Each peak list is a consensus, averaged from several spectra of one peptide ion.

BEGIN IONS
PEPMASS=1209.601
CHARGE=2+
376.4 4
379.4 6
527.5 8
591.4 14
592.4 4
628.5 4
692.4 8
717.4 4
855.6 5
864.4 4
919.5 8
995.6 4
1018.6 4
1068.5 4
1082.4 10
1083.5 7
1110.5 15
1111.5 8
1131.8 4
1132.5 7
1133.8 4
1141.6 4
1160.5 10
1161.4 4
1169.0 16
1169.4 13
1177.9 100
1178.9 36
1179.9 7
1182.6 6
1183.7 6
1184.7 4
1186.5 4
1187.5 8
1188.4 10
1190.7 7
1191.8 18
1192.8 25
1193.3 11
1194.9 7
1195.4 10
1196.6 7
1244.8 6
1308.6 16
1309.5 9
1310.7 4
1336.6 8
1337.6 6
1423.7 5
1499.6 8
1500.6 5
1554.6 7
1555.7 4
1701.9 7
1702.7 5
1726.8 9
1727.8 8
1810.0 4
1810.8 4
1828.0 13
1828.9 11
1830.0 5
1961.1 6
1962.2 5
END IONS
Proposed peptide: HQQPLLFMDLLYNLTPDGM[Oxidation]R (near certain, 99%)
PTMs: oxidation on M19; Chemical formula: C108H168N28O31S2; Monoisotopic mass: 2417.1872 Da; Bond coverage: 9 of 19; Protein: Cytochrome P450 4F1 (Cyp4f1, P33274); Organism: Rattus norvegicus; Stretches of unproven order: H1-L6, N13-L14, P16-R20
Peak annotations: y5 = 591.4 | y6 = 692.4 | y8 = 919.5 | y9 = 1082.4 | y10 = 1195.4 | y11 = 1308.6 | y12 = 1423.7 | y13 = 1554.6 | y14 = 1701.9 | b6 = 717.4 | b7 = 864.4 | b8 = 995.6 | b9 = 1110.5 | b11 = 1336.6 | b12 = 1499.6 | b14 = 1726.8 | b15 = 1828.0 | b15-18 = 1810.0 | y5 iso1 = 592.4 | y9 iso1 = 1083.5 | b9 iso1 = 1111.5 | y10 iso1 = 1196.6 | y11 iso1 = 1309.5 | b11 iso1 = 1337.6 | b12 iso1 = 1500.6 | y13 iso1 = 1555.7 | b14 iso1 = 1727.8 | b15 iso1 = 1828.9

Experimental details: Material from Rattus norvegicus was analysed. Fragmented by CID. Low-resolution MS/MS; allow 0.5 m/z on fragment masses.